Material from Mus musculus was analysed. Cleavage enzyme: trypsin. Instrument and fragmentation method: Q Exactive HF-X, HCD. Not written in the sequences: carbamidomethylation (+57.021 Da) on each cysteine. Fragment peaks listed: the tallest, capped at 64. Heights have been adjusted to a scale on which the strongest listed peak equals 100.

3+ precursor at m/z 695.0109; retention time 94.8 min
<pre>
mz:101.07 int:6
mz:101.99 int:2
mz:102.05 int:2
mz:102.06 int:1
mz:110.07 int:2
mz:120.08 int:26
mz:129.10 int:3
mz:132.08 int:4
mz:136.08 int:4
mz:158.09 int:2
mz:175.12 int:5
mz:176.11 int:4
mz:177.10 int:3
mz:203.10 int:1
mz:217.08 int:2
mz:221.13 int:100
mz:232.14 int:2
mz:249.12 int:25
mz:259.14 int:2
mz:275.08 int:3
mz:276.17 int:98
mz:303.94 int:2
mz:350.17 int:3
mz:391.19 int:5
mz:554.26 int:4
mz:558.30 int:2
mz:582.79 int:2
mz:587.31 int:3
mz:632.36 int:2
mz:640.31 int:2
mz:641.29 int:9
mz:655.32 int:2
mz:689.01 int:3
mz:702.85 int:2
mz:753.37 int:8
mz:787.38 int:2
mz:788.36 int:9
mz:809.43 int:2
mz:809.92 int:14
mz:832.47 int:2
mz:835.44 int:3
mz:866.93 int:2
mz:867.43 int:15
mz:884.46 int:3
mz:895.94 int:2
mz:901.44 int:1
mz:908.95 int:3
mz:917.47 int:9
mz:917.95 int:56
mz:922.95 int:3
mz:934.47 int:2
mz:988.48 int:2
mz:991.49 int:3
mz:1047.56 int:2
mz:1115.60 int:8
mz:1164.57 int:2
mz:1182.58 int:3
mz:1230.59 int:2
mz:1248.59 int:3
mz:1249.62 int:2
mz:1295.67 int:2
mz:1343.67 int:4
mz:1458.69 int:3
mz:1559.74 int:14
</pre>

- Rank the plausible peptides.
  * TFTDLTRPYSIFSYN(+0.98)TR | near certain, 99%

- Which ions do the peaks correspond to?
  120.08 F immonium, 136.08 Y immonium, 158.09 y1-NH3, 175.12 y1, 217.08 internal-TD, 221.13 a2, 249.12 b2, 259.14 y2-NH3, 276.17 y2, 350.17 b3, 391.19 y3, 554.26 y4, 582.79 b10-H2O^2, 641.29 y5, 689.01 p-H2O^3, 702.85 y11^2, 753.37 y12^2, 788.36 y6, 809.92 y13^2, 835.44 b7, 867.43 y14^2, 901.44 y7, 908.95 y15-H2O^2, 917.95 y15^2, 988.48 y8, 991.49 y16^2, 1164.57 b10-H2O, 1182.58 b10, 1230.59 y10-H2O, 1248.59 y10, 1295.67 b11

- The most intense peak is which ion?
  Assignment for m/z 221.13: a2, i.e. the first 2 residues (TF), charge 1+, minus CO.